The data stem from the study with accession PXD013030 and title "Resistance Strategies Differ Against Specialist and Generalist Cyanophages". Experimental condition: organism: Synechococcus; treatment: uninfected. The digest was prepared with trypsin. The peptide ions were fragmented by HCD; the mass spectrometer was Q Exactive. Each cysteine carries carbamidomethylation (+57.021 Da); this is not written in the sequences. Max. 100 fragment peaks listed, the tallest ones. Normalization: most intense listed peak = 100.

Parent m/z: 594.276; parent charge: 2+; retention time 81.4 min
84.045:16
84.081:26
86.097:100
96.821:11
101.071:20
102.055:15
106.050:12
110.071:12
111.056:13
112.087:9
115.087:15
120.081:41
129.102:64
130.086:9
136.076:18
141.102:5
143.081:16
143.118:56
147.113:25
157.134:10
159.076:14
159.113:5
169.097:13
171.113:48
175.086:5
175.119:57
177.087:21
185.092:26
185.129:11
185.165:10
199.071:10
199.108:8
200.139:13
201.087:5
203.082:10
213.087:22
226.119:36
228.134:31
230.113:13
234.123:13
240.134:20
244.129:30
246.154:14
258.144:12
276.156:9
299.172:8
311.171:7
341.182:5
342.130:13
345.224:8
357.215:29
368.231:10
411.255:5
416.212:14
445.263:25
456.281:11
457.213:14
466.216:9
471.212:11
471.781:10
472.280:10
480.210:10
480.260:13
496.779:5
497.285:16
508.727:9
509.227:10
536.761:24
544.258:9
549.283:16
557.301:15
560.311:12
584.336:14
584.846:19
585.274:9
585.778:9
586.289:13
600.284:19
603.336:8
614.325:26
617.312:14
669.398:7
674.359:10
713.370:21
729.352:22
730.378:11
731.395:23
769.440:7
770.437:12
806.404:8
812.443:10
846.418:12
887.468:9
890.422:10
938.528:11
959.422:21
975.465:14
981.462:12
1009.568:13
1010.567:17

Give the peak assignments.
y1+ (147.113), y2+ (276.156), y5+ (603.336), y7+ (731.395), y8+ (846.418), y9+ (975.465), y10++ (536.761), b2+ (213.087), b3+ (342.130), y1-H2O+ (129.102), y1-NH3+ (130.086), y2-H2O+ (258.144), y3-H2O+ (357.215), a2+ (185.092), parent-H2O++ (585.274), imm(E-H2O) (84.045), imm(K-NH3) (84.081), imm(L/I) (86.097), imm(E) (102.055), parent-H2O++ isotope (585.778)

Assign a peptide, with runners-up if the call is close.
DPEDGADLVEK
ID confidence: 99%